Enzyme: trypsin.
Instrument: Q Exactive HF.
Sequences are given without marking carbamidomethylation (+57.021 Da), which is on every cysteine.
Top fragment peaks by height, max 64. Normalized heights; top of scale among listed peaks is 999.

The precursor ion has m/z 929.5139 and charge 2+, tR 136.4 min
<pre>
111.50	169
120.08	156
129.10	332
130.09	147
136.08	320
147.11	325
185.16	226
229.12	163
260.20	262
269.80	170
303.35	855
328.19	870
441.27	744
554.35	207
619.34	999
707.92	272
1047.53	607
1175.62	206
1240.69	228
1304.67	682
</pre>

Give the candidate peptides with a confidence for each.
LVDLIEKGEELPFDLK
ID confidence: confident, 99%

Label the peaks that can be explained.
y5 = 619.34; b3 = 328.19; b4 = 441.27; y11 = 1304.67; y9 = 1047.53; y1-H2O = 129.10; y1 = 147.11; y2 = 260.20; a2 = 185.16; b5 = 554.35; y10 = 1175.62; int. DL = 229.12; imm. F = 120.08; y1-NH3 = 130.09

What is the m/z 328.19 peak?
mz=328.19; ion=b3; description=the first 3 residues (LVD), charge 1+